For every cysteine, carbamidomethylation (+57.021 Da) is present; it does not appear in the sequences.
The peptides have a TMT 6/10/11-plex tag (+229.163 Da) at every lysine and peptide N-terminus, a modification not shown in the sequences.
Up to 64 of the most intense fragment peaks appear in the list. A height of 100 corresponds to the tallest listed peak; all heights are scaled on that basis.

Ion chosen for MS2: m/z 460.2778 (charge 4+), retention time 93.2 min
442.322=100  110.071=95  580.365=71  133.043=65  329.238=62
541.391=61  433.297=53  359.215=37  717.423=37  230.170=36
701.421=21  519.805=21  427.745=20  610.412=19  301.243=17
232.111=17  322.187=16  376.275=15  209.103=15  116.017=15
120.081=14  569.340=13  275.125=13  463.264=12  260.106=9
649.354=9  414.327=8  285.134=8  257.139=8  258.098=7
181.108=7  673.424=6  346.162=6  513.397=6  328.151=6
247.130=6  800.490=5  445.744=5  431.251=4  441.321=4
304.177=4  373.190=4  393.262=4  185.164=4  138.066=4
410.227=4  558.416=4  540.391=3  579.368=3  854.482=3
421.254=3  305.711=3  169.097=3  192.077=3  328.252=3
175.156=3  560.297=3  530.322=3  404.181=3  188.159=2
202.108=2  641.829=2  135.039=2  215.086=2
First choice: VLVCVLAHHFGK
Confidence: confident, 99%
Elemental formula: C80[13C]8H142N20[15N]2O18S
Bond coverage: 11 of 11
Neutral mass: 1837.082 Da
Ion assignments:
ion	m/z
H immonium	110.071
F immonium	120.081
C(cam) immonium	133.043
int(AH-CO)	181.108
int(AH)	209.103
intact tag	230.170
int(VC-CO)	232.111
int(HH-CO)	247.130
int(HF-CO)	257.139
int(VC)	260.106
int(HH)	275.125
int(HF)	285.134
a1	301.243
int(LAH)	322.187
b1	329.238
int(AHH)	346.162
y4^2+	359.215
int(LVC)	373.190
y1	376.275
a2	414.327
int(VLAH)	421.254
y5^2+	427.745
y2	433.297
b2	442.322
y6^2+	463.264
a3	513.397
y7^2+	519.805
b3	541.391
y8^2+	569.340
y3	580.365
y9^2+	649.354
a4	673.424
b4	701.421
y4	717.423
b5	800.490
y5	854.482

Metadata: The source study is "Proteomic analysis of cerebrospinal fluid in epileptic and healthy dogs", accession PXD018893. The sample analysed here came from Canis lupus familiaris. Conditions of this sample: material: cerebrospinal fluid. The proteins were cleaved with trypsin. Data acquired on Q Exactive Plus.